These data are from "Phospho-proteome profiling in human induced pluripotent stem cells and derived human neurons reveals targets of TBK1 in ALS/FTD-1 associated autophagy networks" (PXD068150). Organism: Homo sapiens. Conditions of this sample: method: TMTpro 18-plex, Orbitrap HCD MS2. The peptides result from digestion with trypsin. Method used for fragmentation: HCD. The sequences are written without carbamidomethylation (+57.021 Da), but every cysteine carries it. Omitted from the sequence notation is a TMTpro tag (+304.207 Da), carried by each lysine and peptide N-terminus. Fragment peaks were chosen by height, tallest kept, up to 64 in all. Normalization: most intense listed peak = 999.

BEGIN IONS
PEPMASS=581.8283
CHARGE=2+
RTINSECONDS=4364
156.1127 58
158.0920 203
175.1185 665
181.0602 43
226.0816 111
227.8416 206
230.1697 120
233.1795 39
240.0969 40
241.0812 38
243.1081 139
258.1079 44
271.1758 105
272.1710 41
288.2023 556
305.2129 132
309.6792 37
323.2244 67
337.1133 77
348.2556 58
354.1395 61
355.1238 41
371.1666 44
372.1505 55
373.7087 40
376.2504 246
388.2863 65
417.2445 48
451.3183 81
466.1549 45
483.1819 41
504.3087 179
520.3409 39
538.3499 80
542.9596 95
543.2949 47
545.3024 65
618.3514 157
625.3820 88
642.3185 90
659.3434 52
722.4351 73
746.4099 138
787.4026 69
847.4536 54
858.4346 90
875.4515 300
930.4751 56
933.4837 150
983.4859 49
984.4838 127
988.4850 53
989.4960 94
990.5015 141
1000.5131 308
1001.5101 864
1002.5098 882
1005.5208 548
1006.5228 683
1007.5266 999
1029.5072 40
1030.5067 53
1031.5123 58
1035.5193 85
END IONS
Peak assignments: 158.0920: y1-17; 175.1185: y1; 271.1758: y2-17; 288.2023: y2; 305.2129: cleaved tag; 348.2556: a1; 354.1395: internal NQE-18; 371.1666: internal QNQ; 372.1505: internal NQE; 376.2504: b1; 417.2445: y3; 504.3087: b2; 545.3024: y4; 618.3514: b3; 642.3185: y5-17; 659.3434: y5; 746.4099: b4; 787.4026: y6; 847.4536: a5; 875.4515: b5
Hits: {"AQNQELR": "99%"}
Mods: only the fixed ones
Intensity explained: 32%
Bonds covered: 6 of 6
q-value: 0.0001
Taxon: Homo sapiens
Neutral mass: 1161.642 Da
Stretches of unproven order: none